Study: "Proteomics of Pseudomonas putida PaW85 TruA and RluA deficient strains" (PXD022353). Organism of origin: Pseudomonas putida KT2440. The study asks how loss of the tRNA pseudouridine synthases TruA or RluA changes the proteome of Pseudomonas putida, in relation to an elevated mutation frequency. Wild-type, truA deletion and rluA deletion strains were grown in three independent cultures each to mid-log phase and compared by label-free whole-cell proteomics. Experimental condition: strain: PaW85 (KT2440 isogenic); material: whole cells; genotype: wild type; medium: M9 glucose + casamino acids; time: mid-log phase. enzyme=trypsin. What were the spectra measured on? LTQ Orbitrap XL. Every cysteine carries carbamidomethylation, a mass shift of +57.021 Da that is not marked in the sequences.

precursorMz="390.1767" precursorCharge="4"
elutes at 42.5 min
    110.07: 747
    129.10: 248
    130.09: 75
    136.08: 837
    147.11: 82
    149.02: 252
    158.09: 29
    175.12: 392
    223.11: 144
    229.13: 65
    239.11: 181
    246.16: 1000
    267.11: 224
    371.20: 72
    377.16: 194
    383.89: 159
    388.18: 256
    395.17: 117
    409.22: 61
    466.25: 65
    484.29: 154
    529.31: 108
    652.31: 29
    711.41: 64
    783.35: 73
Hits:
* HEQAATHMADGYAR (prob. 0.99)
Modifications: none
Molecular formula: C64H96N22O22S
Explained intensity: 76%
Bonds covered: 8 of 13
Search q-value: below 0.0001
From protein: Acetolactate synthase (ilvI, Q88DY8)
Location: 50-63
Species: Pseudomonas putida
Order not fixed by the main ion series: H1-E2, A4-H7, A9-D10
Matched peaks: 246.16 -> y2; 136.08 -> Y immonium; 110.07 -> H immonium; 175.12 -> y1; 388.18 -> b7++; 267.11 -> b2; 377.16 -> b3-H2O; 239.11 -> a2; 395.17 -> b3; 783.35 -> y7; 466.25 -> y4; 229.13 -> y2-NH3; 409.22 -> y3; 158.09 -> y1-NH3; 652.31 -> y6